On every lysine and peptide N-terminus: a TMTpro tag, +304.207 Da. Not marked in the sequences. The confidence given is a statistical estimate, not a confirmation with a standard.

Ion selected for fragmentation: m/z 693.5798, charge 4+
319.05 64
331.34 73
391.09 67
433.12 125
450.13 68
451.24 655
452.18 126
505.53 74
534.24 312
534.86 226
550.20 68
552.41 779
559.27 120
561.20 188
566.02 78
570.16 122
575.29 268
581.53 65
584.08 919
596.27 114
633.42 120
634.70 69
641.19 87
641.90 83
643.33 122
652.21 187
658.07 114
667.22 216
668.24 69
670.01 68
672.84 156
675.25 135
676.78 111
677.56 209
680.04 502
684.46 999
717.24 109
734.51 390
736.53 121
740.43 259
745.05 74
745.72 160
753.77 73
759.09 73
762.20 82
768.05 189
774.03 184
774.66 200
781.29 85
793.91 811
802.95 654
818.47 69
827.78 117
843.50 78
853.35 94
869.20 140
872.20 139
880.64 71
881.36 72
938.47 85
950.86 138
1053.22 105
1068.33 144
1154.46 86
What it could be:
1. QYANDN[Deamidated]GVDGEWTYDDATK: 80%
2. anything else: 20%
Measured neutral mass: 2770.290 Da
Peak labels: 433.12 [b1]; 451.24 [y1]; 452.18 [y1 isotope]; 552.41 [y2]; 559.27 [y7++]; 596.27 [b2]; 641.90 [b9++]; 652.21 [y8++]; 667.22 [b3]; 668.24 [b3 isotope]; 717.24 [y9++]; 734.51 [b11++]; 745.72 [y10++]; 781.29 [b4]; 793.91 [y11-H2O++]; 802.95 [y11++]; 827.78 [b12++]; 843.50 [y12-H2O++]; 853.35 [y5]; 881.36 [y13++]; 938.47 [y14++]; 950.86 [b14-H2O++]; 1053.22 [y16++]; 1068.33 [b7]

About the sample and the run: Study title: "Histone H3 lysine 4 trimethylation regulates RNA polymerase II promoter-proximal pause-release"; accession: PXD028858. Origin (species): Mus musculus. Sample details: strain: E14 embryonic stem cells, DPY30-mAID; material: cells; extract: immunoprecipitate; mixed conditions: vehicle (DMSO) 0 h and auxin 8 h; anti-RNA polymerase II and IgG control pull-downs. The proteins had been digested by trypsin. Setup: Orbitrap Fusion Lumos, CID. Fragment m/z values are accurate only to about 0.5.